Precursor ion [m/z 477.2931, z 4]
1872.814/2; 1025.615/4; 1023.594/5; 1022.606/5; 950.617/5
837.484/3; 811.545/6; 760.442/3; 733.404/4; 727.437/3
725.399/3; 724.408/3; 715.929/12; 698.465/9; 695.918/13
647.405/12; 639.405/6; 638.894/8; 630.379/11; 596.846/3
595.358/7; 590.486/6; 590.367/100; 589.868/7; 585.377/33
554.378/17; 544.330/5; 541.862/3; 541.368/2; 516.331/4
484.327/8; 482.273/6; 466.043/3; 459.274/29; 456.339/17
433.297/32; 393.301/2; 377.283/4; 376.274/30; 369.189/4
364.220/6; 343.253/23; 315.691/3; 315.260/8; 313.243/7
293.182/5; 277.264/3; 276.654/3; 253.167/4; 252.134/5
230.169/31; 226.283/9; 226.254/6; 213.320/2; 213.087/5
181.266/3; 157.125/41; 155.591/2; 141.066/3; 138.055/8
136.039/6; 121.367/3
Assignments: T(-18.01)G internal at 141.066, PD internal at 213.087, whole tag at 230.169, a1 at 315.260, y4++ at 315.691, b1 at 343.253, y5++ at 364.220, RPD internal at 369.189, y1 at 376.274, y2 at 433.297, b2 at 456.339, LRPD internal at 482.273, b6++ at 484.327, y3 at 516.331, b3 at 585.377, b8++ at 590.367, y4 at 630.379, b9++ at 638.894, b10++ at 695.918, b4 at 698.465, y5 at 727.437, b5 at 811.545, b6-NH3 at 950.617
Suggested sequence: (+229.16)-ILELLRPDPNT(-18.01)GK(+229.16)
Estimated confidence: 90%
Close rivals: nothing close
Modified residues: a TMT 6/10/11-plex tag on the N-terminus, dehydration on T11 and a TMT 6/10/11-plex tag on K13 | Chemical formula: C81[13C]8H150N20[15N]2O23 | Precursor mass error: -1.1 ppm | From protein: Splicing factor 3B subunit 3 (SF3B3, Q15393) | Protein positions: 37-49 | Protein's organism: Homo sapiens

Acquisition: Sample origin: Homo sapiens. Conditions of this sample: strain: SaOS-2; material: osteosarcoma cells; tmt mix: MST4 overexpression and empty vector control, three replicates each. Digestion enzyme: trypsin. Acquired on Orbitrap Fusion with HCD.